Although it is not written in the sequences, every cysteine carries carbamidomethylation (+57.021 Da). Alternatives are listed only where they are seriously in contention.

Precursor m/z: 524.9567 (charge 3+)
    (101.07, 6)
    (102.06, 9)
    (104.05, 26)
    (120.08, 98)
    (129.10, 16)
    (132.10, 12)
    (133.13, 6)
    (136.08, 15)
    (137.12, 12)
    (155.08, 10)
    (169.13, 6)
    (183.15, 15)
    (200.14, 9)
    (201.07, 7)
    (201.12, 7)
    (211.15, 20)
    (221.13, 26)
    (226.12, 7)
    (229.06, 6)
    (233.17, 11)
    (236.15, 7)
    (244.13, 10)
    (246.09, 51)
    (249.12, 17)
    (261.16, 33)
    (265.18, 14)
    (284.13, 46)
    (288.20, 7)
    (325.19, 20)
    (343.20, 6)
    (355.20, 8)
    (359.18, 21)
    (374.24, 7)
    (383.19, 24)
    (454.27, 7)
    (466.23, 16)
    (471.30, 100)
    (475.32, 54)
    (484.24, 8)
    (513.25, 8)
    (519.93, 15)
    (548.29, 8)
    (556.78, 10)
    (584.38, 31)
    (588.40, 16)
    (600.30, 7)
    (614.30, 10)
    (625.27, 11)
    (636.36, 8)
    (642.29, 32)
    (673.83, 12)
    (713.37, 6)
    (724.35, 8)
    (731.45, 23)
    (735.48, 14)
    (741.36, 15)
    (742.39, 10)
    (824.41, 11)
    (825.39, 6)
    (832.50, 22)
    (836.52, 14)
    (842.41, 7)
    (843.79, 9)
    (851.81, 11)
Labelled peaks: 261.16 (y2 +NK), 374.24 (y3 +L), 471.30 (y4 +P), 236.15 (y4++), 584.38 (y5 +L), 731.45 (y6 +F), 832.50 (y7 +T), 246.09 (b2 +MN), 359.18 (b3 +L), 513.25 (b5 +PG), 642.29 (b6 +E), 741.36 (b7 +V), 842.41 (b8 +T), 129.10 (y1-H2O), 244.13 (y2-NH3), 454.27 (y4-NH3), 229.06 (b2-NH3), 625.27 (b6-NH3), 824.41 (b8-H2O), 825.39 (b8-NH3), 614.30 (a6), 713.37 (a7), 155.08 (int. PG), 183.15 (int. LP-CO), 201.12 (int. VT), 211.15 (int. LP), 221.13 (int. TF-CO), 249.12 (int. TF), 284.13 (int. PGE), 325.19 (int. NLP), 383.19 (int. PGEV), 484.24 (int. PGEVT), 102.06 (imm. E), 104.05 (imm. M), 120.08 (imm. F)
Peptide candidates:
1. MNLPGEVTFLPLNK (confident)
Mods: none
Mass error: +6.4 ppm
Matched intensity: 70%
Cleavages seen: 10 of 13
Protein match: Structural maintenance of chromosomes protein 3 (SMC3, Q9UQE7)
Organism: Homo sapiens

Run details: Origin (species): Homo sapiens. Sample details: extract: whole proteome; method: triplex SILAC (light/medium/heavy), basic reversed-phase fractionation, Q Exactive; silac mix: light DMSO, medium lenalidomide 1 uM, heavy lenalidomide 10 uM; fraction: 21. enzyme=trypsin. Precursor fragmentation: HCD.